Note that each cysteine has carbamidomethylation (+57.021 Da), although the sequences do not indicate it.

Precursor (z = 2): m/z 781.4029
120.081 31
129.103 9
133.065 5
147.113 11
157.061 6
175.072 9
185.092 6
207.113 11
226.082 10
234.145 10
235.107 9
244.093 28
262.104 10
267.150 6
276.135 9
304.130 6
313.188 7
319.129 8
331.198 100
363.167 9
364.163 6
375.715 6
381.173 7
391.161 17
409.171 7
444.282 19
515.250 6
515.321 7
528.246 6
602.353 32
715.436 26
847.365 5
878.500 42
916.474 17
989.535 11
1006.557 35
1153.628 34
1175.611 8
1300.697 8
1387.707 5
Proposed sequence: SSSFFQYISALPSK
Chance of being right: 99%
Bonds covered: 12 of 13
Protein: Nucleolar pre-ribosomal-associated protein 1 (URB1, P34241)
Taxon: Saccharomyces cerevisiae
Stretches of unproven order: none
Assigned peaks:
m/z 331.198: y3
m/z 878.500: y8
m/z 1006.557: y9
m/z 1153.628: y10
m/z 602.353: y6
m/z 120.081: immonium F
m/z 244.093: b3-H2O
m/z 715.436: y7
m/z 444.282: y4
m/z 391.161: b4-H2O
m/z 207.113: int(SF-CO)
m/z 989.535: y9-NH3
m/z 147.113: y1
m/z 234.145: y2
m/z 262.104: b3
m/z 276.135: int(FQ)
m/z 129.103: y1-H2O
m/z 175.072: b2
m/z 235.107: int(SF)
m/z 1300.697: y11
m/z 313.188: y3-H2O
m/z 409.171: b4
m/z 515.321: y5
m/z 157.061: b2-H2O
m/z 185.092: int(PS)
m/z 847.365: b7

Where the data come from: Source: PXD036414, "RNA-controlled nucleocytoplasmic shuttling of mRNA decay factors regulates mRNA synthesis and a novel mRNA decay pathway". Species: Saccharomyces cerevisiae. Experimental condition: treatment: anti-FLAG pull-down (bait Xrn1-FLAG); extract: SDS-PAGE in-gel tryptic digest. Digest: trypsin. Peptides were fragmented with HCD and the spectra were recorded on Q Exactive.